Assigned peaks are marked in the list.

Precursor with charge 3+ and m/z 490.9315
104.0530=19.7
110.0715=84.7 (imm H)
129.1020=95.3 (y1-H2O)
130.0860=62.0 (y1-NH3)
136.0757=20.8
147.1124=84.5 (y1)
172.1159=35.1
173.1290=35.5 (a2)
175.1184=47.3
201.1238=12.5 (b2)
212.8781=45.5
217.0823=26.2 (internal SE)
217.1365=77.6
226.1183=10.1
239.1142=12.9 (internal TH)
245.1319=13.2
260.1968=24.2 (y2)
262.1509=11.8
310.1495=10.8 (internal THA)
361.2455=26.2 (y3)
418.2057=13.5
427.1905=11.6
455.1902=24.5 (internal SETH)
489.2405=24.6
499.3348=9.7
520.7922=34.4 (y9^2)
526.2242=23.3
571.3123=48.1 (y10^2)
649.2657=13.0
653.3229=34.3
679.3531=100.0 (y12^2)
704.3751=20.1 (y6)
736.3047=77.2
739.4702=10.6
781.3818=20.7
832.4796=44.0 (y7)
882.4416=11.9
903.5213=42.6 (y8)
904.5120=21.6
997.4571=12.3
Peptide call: ISETHAKVEDTLK
Probability: 99%
Modifications: none | Formula: C63H107N17O23 | Precursor mass error: +0.1 ppm | Intensity explained: 58% | Backbone bonds with an ion: 10 of 12 | Observed mass: 1469.773 Da | Order not shown by the fragments: V8-D10

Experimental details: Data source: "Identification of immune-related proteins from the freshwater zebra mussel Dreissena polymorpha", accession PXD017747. The sample derives from Dreissena polymorpha. Protein digestion was performed with trypsin. The instrument used was Q Exactive HF.